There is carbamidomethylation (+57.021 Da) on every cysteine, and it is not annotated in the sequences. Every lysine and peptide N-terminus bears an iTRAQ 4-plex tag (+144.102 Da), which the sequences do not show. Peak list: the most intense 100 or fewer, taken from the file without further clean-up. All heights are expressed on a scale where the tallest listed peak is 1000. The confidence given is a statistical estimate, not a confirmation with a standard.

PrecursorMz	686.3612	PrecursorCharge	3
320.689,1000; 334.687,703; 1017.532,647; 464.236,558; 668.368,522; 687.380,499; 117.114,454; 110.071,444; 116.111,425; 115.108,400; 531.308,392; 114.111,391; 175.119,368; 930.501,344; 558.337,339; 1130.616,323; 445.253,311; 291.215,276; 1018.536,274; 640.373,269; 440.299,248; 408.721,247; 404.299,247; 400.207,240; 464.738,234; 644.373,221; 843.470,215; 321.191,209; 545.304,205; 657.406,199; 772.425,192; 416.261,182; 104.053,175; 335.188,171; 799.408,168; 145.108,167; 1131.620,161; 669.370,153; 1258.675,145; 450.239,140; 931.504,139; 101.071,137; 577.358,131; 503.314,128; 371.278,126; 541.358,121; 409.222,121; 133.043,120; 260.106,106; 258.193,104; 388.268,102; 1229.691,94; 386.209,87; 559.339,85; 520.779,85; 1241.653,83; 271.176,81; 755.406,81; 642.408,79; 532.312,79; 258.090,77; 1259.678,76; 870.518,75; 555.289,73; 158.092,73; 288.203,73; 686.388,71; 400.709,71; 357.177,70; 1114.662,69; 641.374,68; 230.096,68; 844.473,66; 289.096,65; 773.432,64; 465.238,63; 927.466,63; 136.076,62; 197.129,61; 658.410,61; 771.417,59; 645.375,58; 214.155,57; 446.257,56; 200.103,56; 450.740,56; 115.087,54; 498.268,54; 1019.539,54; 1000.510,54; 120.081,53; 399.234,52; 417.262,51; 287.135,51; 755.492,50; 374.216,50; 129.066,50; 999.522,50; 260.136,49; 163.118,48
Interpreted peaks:
- 334.69: b(4)++
- 1017.53: y(9)
- 464.24: b(6)++
- 668.37: b(4)
- 117.11: reporter ion
- 110.07: imm(H)
- 116.11: reporter ion
- 115.11: reporter ion
- 531.31: b(3)
- 114.11: reporter ion
- 175.12: y(1)
- 930.50: y(8)
- 1130.62: y(10)
- 1018.54: y(9) 13C
- 640.37: a(4)
- 400.21: b(5)++
- 464.74: b(6)++ 13C
- 644.37: y(5)
- 843.47: y(7)
- 545.30: y(4)
- 772.43: y(6)
- 416.26: y(3)
- 104.05: imm(M)
- 335.19: b(4)++ 13C
- 799.41: b(5)
- 145.11: whole tag
- 1131.62: y(10) 13C
- 669.37: b(4) 13C
- 1258.68: y(11)
- 931.50: y(8) 13C
- 101.07: imm(Q)
- 503.31: a(3)
- 371.28: b(2)
- 133.04: imm(C(cam))
- 260.11: int(MQ)
- 258.19: b(1)
- 520.78: b(7)++
- 1241.65: y(11)-NH3
- 271.18: y(2)-NH3
- 755.41: y(6)-NH3
- 532.31: b(3) 13C
- 1259.68: y(11) 13C
- 555.29: b(8)-H2O++
- 158.09: y(1)-NH3
- 288.20: y(2)
- 400.71: b(5)++ 13C
- 357.18: int(QVE)
- 641.37: a(4) 13C
- 844.47: y(7) 13C
- 773.43: y(6) 13C
- 465.24: b(6)++ 13C2
- 927.47: b(6)
- 771.42: a(5)
- 645.38: y(5) 13C
- 200.10: int(AQ)
- 1019.54: y(9) 13C2
- 1000.51: y(9)-NH3
- 399.23: y(3)-NH3
- 417.26: y(3) 13C
- 287.14: int(SAQ)
- 999.52: y(9)-H2O
ID: ILCHMQLSSAQVEQLR
Conf.: almost certain
Mods: only the fixed ones; Theoretical neutral mass: 2056.0680 Da; Matched intensity: 67%; Taxon: Mus musculus; Measured neutral mass: 2056.062 Da; Order taken from the database: none

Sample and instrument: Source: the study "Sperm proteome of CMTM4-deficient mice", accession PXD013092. This one is from Mus musculus. Sample details: material: sperm; itraq mix: Cmtm4 knockout and wild type. Cleaved with trypsin. Data acquired on Q Exactive.